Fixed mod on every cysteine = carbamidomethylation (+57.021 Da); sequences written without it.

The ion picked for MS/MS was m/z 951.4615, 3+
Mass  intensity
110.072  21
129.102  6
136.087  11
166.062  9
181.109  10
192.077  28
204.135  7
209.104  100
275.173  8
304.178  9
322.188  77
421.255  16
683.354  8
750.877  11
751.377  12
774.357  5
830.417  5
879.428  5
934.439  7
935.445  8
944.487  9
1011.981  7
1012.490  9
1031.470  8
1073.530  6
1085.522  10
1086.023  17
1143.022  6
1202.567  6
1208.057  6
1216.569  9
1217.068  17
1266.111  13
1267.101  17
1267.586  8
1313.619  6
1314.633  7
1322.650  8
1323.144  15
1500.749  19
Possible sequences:
  AHIVFDFHQAADGIQEQ[Deamidated]QRQEQAGK | 65%
  AHIVFDFHQAADGIQEQQRQEQ[Deamidated]AGK | 10%
  AHIVFDFHQAADGIQEQQRQ[Deamidated]EQAGK | 10%
  AHIVFDFHQAADGIQEQQ[Deamidated]RQEQAGK | 10%
Organism: Homo sapiens; Measured neutral mass: 2851.363 Da
Assignments (best match):
mz,ion
110.072,imm(H)
129.102,y1-H2O
181.109,a2
204.135,y2
209.104,b2
275.173,y3
304.178,b3-H2O
322.188,b3
421.255,b4
683.354,b6
750.877,y13²⁺
751.377,y13²⁺+i
830.417,b7
879.428,y16²⁺
934.439,y17-H2O²⁺
944.487,y8
1011.981,y18²⁺
1012.490,y18²⁺+i
1073.530,y9
1085.522,y19²⁺
1086.023,y19²⁺+i
1143.022,y20²⁺
1202.567,y10
1208.057,y21-NH3²⁺
1216.569,y21²⁺
1217.068,b21-NH3²⁺
1266.111,y22²⁺
1313.619,y11-NH3
1314.633,y11-NH3+i
1322.650,y23²⁺
1323.144,y23²⁺+i
1500.749,y13

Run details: Sample source (organism): Homo sapiens. Protease used: trypsin. The experiment used HCD for fragmentation.